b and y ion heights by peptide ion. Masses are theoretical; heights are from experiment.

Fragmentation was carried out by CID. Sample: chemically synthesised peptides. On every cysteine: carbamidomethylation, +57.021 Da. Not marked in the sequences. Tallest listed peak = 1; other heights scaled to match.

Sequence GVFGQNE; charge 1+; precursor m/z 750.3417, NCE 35
262.103:0.06 <y2>
304.166:0.03 <b3>
361.187:0.04 <b4>
390.162:0.07 <y3>
447.183:0.25 <y4>
489.246:0.34 <b5>
594.252:1.00 <y5>
603.289:0.25 <b6>
693.320:0.01 <y6>

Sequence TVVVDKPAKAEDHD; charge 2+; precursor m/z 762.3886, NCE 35
271.104:0.10 <y2>
300.192:0.17 <b3>
386.131:0.03 <y3>
441.701:0.09 <y8^2>
469.787:0.03 <b9^2>
505.306:0.01 <b10^2>
505.749:0.09 <y9^2>
514.287:0.33 <b5>
515.173:0.11 <y4>
586.210:0.03 <y5>
612.796:0.03 <y11^2>
642.382:0.04 <b6>
662.331:0.57 <y12^2>
695.870:0.89 <b13^2>
714.305:0.75 <y6>
739.435:0.27 <b7>
882.395:1.00 <y8>
938.567:0.12 <b9>
1009.604:0.07 <b10>
1010.490:0.38 <y9>
1125.517:0.14 <y10>
1138.647:0.18 <b11>
1224.585:0.05 <y11>
1253.674:0.18 <b12>
1323.654:0.05 <y12>

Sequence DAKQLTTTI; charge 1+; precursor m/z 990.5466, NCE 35
315.166:0.03 <b3>
435.245:0.02 <y4>
443.225:0.26 <b4>
548.329:0.02 <y5>
556.309:0.36 <b5>
657.357:0.52 <b6>
676.388:0.16 <y6>
758.404:0.73 <b7>
804.483:0.37 <y7>
859.452:1.00 <b8>
875.520:0.53 <y8>

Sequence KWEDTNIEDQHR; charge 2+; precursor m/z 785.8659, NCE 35
312.178:0.04 <y2>
315.182:0.04 <b2>
399.199:0.02 <y6^2>
440.236:0.58 <y3>
444.224:0.07 <b3>
506.744:0.01 <y8^2>
555.263:0.29 <y4>
559.251:0.33 <b4>
564.257:0.07 <y9^2>
628.779:0.04 <y10^2>
630.281:0.02 <b10^2>
660.299:0.05 <b5>
684.306:0.35 <y5>
721.818:1.00 <y11^2>
774.342:0.06 <b6>
797.390:0.15 <y6>
887.426:0.12 <b7>
911.433:0.17 <y7>
1012.481:0.68 <y8>
1016.468:0.12 <b8>
1127.508:0.35 <y9>
1131.495:0.48 <b9>
1256.550:0.28 <y10>
1259.554:0.03 <b10>
1396.613:0.11 <b11>
1442.630:0.11 <y11>